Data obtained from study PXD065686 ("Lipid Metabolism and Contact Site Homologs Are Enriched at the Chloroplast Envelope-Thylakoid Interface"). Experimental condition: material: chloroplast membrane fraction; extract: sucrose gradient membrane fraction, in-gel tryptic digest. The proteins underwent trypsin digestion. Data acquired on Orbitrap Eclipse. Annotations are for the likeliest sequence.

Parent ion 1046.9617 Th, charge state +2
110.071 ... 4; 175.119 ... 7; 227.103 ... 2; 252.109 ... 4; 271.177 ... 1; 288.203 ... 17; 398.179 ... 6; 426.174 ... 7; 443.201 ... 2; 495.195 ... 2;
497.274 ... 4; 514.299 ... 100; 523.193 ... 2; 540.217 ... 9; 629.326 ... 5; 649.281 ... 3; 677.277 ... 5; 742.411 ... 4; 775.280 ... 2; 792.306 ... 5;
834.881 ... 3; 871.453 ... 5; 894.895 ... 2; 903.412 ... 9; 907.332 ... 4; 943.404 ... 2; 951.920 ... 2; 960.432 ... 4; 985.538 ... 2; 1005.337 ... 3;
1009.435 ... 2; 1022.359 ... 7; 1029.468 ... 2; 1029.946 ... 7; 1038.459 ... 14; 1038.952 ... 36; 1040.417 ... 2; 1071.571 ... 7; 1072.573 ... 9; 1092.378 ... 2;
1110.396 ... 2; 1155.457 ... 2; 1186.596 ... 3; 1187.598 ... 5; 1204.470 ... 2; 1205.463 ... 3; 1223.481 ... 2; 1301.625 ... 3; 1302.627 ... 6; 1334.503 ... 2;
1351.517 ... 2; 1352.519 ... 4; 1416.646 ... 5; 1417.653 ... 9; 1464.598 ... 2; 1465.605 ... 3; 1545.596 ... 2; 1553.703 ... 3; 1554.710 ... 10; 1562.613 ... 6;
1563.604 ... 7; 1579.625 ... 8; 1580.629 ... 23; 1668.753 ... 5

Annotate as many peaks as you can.
- 175.119: y1 +R
- 288.203: y2 +L
- 514.299: y4 +PE
- 629.326: y5 +D
- 742.411: y6 +I
- 871.453: y7 +E
- 1071.571: y9 +SI
- 1186.596: y10 +D
- 1301.625: y11 +D
- 1416.646: y12 +D
- 1553.703: y13 +H
- 426.174: b4
- 540.217: b5 +N
- 677.277: b6 +H
- 792.306: b7 +D
- 907.332: b8 +D
- 1022.359: b9 +D
- 1351.517: b12 +SIE
- 1464.598: b13 +I
- 1579.625: b14 +D
- 271.177: y2-NH3
- 497.274: y4-NH3
- 523.193: b5-NH3
- 775.280: b7-NH3
- 1005.337: b9-NH3
- 1204.470: b11-H2O
- 1334.503: b12-NH3
- 1562.613: b14-NH3
- 398.179: a4
- 649.281: a6
- 1038.459: parent-NH3++
- 227.103: internal PE
- 252.109: internal NH
- 110.071: imm H
- 1072.573: y9 M+1
- 1187.598: y10 M+1
- 1563.604: b14-NH3 M+1

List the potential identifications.
1) SSNHNHDDDSIEIDPELR (prob. 99%)